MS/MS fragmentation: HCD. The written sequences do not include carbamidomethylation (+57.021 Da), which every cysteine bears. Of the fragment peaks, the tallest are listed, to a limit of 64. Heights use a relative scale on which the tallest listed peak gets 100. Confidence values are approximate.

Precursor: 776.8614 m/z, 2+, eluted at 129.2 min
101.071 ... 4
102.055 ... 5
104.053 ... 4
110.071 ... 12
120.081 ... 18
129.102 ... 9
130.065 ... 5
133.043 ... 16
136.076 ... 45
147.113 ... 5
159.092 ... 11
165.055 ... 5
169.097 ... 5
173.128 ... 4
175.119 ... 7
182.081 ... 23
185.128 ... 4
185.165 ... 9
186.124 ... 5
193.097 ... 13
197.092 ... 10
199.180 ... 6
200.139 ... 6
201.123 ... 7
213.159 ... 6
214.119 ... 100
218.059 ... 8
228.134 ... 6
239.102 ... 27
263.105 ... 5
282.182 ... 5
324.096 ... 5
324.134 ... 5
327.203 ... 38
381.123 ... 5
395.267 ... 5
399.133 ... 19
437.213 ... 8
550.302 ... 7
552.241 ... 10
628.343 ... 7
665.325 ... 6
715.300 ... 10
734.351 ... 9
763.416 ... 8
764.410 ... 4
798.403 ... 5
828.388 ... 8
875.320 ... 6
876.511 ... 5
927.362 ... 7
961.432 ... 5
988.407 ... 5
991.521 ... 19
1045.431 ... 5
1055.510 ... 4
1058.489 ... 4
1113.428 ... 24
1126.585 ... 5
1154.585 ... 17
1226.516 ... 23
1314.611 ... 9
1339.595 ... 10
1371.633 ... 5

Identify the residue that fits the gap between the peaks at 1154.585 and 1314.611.
It works out to 160.026, which fits cysteine (C) with carbamidomethylation (residue mass 160.031).

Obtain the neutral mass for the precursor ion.
A neutral mass of 1551.708 Da follows from (m/z − 1.00728) × 2.

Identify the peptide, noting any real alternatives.
VNIIGEHIDYCGY, high

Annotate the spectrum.
102.055 is imm(E), 110.071 is imm(H), 133.043 is imm(C(cam)), 136.076 is imm(Y), 182.081 is y1, 186.124 is a2, 197.092 is b2-NH3, 200.139 is internal NI-CO, 214.119 is b2, 218.059 is internal CG, 228.134 is internal NI, 239.102 is y2, 327.203 is b3, 381.123 is y3-H2O, 399.133 is y3, 437.213 is internal IGEH, 763.416 is b7, 927.362 is y7, 991.521 is b9, 1113.428 is y9, 1126.585 is a10, 1154.585 is b10, 1226.516 is y10, 1314.611 is b11, 1339.595 is y11, 1371.633 is b12

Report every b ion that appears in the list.
b2, b3, b7, b9, b10, b11 and b12.

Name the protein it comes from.
N-acetylgalactosamine kinase (GALK2, Q01415), residues 44 to 56.

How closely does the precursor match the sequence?
The error is +3.5 ppm relative to the theoretical m/z of 776.8587.